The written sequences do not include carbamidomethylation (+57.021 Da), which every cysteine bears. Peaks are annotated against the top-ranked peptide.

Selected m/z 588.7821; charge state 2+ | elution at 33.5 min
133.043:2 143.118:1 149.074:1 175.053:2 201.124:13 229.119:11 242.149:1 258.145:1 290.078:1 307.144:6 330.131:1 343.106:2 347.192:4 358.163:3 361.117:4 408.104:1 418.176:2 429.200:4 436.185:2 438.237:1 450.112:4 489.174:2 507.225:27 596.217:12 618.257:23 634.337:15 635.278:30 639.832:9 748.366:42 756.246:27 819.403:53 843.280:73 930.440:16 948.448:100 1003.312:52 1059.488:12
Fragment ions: 347.192 y3, 507.225 y4, 635.278 y5, 748.366 y6, 819.403 y7, 948.448 y8, 229.119 b2, 358.163 b3, 429.200 b4, 258.145 y2-H2O, 618.257 y5-NH3, 930.440 y8-H2O, 1059.488 y9-H2O, 201.124 a2, 242.149 internal IQ, 330.131 internal EEA, 343.106 internal CAE-H2O, 361.117 internal CAE, 489.174 internal QCAE, 133.043 immonium C(cam)
ID: VEEAIQCAEK - high
Modifications: only the fixed ones
Intensity explained: 63%
Bonds covered: 6 of 9
Protein match: Enoyl-CoA hydratase, mitochondrial (ECHS1, P30084)
Measured neutral mass: 1175.550 Da
Cleavage: one end was not made by the enzyme
Order not fixed by the main ion series: V1-E2, A8-K10

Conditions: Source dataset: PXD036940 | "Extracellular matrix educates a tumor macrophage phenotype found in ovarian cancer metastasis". The analysed material came from Homo sapiens. Sample details: clinical group: ovarian cancer metastasis; extract: ECM enrichment, urea solubilization, trypsin digest. The protease used was trypsin. The instrument in this experiment was Q Exactive.